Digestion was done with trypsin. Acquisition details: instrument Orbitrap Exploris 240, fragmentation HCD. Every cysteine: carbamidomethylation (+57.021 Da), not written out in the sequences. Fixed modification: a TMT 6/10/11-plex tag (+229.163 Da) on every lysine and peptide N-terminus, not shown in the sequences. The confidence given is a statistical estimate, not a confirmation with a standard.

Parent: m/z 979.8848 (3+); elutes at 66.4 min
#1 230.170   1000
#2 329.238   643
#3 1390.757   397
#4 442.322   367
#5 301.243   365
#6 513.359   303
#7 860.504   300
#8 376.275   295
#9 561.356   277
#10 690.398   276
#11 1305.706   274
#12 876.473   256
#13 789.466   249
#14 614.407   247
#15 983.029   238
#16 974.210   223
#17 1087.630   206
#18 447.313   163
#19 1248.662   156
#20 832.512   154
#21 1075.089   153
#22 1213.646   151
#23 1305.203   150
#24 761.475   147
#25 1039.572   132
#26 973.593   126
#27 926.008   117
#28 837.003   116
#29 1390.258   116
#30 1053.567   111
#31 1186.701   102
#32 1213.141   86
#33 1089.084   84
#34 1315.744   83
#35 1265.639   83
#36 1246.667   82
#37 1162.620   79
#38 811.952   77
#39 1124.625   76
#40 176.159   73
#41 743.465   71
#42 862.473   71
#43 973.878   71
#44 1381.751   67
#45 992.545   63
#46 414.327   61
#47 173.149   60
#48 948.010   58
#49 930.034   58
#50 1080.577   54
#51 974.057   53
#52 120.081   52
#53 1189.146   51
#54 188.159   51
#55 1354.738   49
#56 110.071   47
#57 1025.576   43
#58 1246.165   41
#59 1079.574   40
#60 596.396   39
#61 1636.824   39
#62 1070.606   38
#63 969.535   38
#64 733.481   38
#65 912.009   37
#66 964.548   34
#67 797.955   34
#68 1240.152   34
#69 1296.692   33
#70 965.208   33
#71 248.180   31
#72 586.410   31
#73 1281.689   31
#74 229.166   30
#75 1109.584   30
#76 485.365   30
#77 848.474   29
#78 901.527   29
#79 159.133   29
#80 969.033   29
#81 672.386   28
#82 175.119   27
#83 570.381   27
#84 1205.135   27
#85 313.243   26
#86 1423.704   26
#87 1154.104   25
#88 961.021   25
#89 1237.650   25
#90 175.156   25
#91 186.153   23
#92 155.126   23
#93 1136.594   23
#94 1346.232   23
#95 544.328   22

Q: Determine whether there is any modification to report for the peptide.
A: No.

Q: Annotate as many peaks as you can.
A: 376.275 y1 +K | 447.313 y2 +A | 561.356 y3 +N | 690.398 y4 +E | 789.466 y5 +V | 860.504 y6 +A | 973.593 y7 +L | 1087.630 y8 +N | 1186.701 y9 +V | 1315.744 y10 +E | 837.003 y11(2+) +K | 901.527 y12(2+) +E | 930.034 y13(2+) +G | 1053.567 y15(2+) +CS | 1089.084 y16(2+) +A | 1162.620 y17(2+) +F | 1213.141 y18(2+) +T | 1248.662 y19(2+) +A | 1305.203 y20(2+) +I | 329.238 b1 +V | 442.322 b2 +I | 513.359 b3 +A | 614.407 b4 +T | 761.475 b5 +F | 832.512 b6 +A | 992.545 b7 +C | 1079.574 b8 +S | 1136.594 b9 +G | 1265.639 b10 +E | 811.952 b11(2+) +K | 876.473 b12(2+) +E | 926.008 b13(2+) +V | 983.029 b14(2+) +N | 1039.572 b15(2+) +L | 1075.089 b16(2+) +A | 1124.625 b17(2+) +V | 1189.146 b18(2+) +E | 1246.165 b19(2+) +N | 1281.689 b20(2+) +A | 672.386 y4-18 | 1070.606 y8-17 | 964.548 y14-18(2+) | 1080.577 y16-17(2+) | 1154.104 y17-17(2+) | 1240.152 y19-17(2+) | 1296.692 y20-17(2+) | 596.396 b4-18 | 743.465 b5-18 | 1237.650 b19-17(2+) | 301.243 a1 | 414.327 a2 | 485.365 a3 | 586.410 a4 | 733.481 a5 | 973.878 precursor-18(3+) | 974.210 precursor-17(3+) | 544.328 internal-GEK | 120.081 F immonium | 230.170 cleaved tag | 1213.646 y18(2+) M+1 | 1246.667 b19(2+) M+1 | 1305.706 y20(2+) M+1

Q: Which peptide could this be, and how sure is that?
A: VIATFACSGEKEVNLAVENAK
ID confidence: 99%

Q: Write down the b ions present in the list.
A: b1, b2, b3, b4, b5, b6, b7, b8, b9, b10, b11, b12, b13, b14, b15, b16, b17, b18, b19 and b20.

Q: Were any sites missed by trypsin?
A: The missed-cleavage count is 1, with no cut after K11.

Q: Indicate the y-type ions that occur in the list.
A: y1, y2, y3, y4, y5, y6, y7, y8, y9, y10, y11, y12, y13, y15, y16, y17, y18, y19 and y20.

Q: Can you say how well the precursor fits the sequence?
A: By calculation the m/z is 979.8823, which means an error of +2.6 ppm.